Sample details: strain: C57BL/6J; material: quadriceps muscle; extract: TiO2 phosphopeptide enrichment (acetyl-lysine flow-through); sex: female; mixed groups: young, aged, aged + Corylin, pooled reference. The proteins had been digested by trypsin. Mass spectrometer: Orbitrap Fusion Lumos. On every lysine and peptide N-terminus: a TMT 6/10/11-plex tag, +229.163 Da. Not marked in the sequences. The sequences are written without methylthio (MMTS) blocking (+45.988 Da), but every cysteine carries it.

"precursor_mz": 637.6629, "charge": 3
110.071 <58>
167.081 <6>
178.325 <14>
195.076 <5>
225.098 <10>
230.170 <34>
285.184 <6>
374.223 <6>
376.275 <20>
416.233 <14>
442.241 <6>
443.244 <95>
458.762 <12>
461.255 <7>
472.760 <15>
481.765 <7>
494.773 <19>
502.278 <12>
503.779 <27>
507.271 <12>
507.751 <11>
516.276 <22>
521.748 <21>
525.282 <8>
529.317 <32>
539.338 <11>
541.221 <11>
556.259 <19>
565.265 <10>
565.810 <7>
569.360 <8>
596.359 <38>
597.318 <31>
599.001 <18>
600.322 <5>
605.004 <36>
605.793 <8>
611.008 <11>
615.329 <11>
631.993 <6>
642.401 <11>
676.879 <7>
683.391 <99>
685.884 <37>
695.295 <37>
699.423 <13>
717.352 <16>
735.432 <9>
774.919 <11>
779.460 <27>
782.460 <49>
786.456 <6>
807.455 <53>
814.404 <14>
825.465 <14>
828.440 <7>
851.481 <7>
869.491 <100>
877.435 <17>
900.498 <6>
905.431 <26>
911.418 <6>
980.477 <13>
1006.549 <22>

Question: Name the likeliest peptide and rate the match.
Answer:
1) SGS(ph)PGPLHSVSGYK, 95%

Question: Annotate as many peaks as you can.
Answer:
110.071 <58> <immonium H>
167.081 <6> <?>
178.325 <14> <?>
195.076 <5> <?>
225.098 <10> <internal HS>
230.170 <34> <tag ion>
285.184 <6> <?>
374.223 <6> <b2>
376.275 <20> <y1>
416.233 <14> <?>
442.241 <6> <?>
443.244 <95> <b3-H3PO4>
458.762 <12> <?>
461.255 <7> <?>
472.760 <15> <b8-H3PO4++>
481.765 <7> <?>
494.773 <19> <y7-H2O++>
502.278 <12> <internal PGPLH>
503.779 <27> <y7++>
507.271 <12> <?>
507.751 <11> <?>
516.276 <22> <b9-H3PO4++>
521.748 <21> <b8++>
525.282 <8> <?>
529.317 <32> <?>
539.338 <11> <y2>
541.221 <11> <b3>
556.259 <19> <b9-H2O++>
565.265 <10> <b9++>
565.810 <7> <b10-H3PO4++>
569.360 <8> <?>
596.359 <38> <y3>
597.318 <31> <b5-H3PO4>
599.001 <18> <?>
600.322 <5> <?>
605.004 <36> <prec-H3PO4+++>
605.793 <8> <b10-H2O++>
611.008 <11> <?>
615.329 <11> <?>
631.993 <6> <prec-NH3+++>
642.401 <11> <?>
676.879 <7> <y11-H2O++>
683.391 <99> <y4>
685.884 <37> <y11++>
695.295 <37> <b5>
699.423 <13> <?>
717.352 <16> <?>
735.432 <9> <?>
774.919 <11> <?>
779.460 <27> <?>
782.460 <49> <y5>
786.456 <6> <?>
807.455 <53> <b7-H3PO4>
814.404 <14> <?>
825.465 <14> <?>
828.440 <7> <?>
851.481 <7> <y6-H2O>
869.491 <100> <y6>
877.435 <17> <a7>
900.498 <6> <?>
905.431 <26> <b7>
911.418 <6> <?>
980.477 <13> <?>
1006.549 <22> <y7>